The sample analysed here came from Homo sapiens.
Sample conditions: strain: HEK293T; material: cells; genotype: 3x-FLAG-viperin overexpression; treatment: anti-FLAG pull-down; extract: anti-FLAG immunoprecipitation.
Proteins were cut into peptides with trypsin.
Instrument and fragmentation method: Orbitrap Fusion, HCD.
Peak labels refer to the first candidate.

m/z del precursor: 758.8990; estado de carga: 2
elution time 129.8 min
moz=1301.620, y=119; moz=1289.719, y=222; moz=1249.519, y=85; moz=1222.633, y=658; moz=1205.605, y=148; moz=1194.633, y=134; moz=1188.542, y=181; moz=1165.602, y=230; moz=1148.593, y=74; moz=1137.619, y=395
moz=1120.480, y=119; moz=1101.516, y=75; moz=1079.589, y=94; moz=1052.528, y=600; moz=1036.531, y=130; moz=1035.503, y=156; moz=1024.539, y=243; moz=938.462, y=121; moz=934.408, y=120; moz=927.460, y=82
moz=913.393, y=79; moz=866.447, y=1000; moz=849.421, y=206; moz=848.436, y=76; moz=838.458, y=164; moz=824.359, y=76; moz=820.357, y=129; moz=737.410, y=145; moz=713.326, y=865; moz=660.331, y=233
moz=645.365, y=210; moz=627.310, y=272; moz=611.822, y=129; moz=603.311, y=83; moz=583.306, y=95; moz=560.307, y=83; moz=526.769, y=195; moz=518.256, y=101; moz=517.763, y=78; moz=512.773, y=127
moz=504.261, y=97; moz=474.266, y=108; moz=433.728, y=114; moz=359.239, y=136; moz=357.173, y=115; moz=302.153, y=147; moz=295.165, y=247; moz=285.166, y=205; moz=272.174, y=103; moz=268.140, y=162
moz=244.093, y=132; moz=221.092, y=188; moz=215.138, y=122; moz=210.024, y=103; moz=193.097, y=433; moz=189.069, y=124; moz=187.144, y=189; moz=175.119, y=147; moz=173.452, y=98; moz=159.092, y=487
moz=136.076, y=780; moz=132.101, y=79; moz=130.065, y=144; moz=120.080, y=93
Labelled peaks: 866.447 b8; 136.076 Y immonium; 1222.633 b11; 1052.528 b9; 159.092 W immonium; 193.097 internal-GY-CO; 1137.619 a10; 295.165 y2; 1165.602 b10; 849.421 b8-NH3; 285.166 b2; 526.769 b9^2+; 221.092 internal-GY; 838.458 a8; 268.140 b2-NH3; 1035.503 b9-NH3; 1205.605 b11-NH3; 737.410 b7; 1194.633 a11; 611.822 b11^2+; 433.728 b8^2+; 518.256 b9-NH3^2+; 583.306 b10^2+; 603.311 b11-NH3^2+; 132.101 y1; 517.763 b9-H2O^2+; 848.436 b8-H2O; 1148.593 b10-NH3
Possible identities:
- QRPGQGLEWIGYI (secure)
Mass error: +0.0 ppm | Share of listed intensity explained: 57% | Bond coverage: 7 of 12 | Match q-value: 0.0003 | Measured neutral mass: 1515.783 Da